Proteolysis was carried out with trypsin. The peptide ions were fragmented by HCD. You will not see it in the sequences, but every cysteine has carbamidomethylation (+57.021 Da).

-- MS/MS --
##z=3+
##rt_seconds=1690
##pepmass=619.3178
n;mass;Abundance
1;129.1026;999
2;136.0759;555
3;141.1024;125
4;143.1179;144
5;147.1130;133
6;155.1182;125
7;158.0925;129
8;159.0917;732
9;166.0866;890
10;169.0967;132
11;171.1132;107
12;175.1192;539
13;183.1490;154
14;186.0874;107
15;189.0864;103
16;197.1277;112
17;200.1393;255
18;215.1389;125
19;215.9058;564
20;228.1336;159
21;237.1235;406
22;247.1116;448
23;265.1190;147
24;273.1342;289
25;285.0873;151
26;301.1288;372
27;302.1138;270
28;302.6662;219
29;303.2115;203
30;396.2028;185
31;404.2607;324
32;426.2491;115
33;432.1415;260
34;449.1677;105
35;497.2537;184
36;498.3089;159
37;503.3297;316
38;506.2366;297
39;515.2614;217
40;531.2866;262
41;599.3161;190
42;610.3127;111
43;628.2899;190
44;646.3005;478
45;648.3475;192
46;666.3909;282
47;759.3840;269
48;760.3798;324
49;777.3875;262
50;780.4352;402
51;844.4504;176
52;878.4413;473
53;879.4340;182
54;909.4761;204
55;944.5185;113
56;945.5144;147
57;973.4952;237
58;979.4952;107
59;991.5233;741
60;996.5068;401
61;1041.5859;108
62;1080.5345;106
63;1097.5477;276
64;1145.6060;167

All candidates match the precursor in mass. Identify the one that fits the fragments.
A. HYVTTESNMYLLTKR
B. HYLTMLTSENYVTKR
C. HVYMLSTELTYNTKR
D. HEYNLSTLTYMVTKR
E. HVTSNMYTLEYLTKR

Option B.

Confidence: 0.99
Fragment assignments:
136.08	immonium Y
158.09	y1-NH3
175.12	y1
273.13	a2
301.13	b2
303.21	y2
396.20	b3-H2O
404.26	y3
497.25	b4-H2O
503.33	y4
515.26	b4
628.29	b5-H2O
646.30	b5
666.39	y5
759.38	b6
780.44	y6
909.48	y7
996.51	y8
1080.53	y9-NH3
1097.55	y9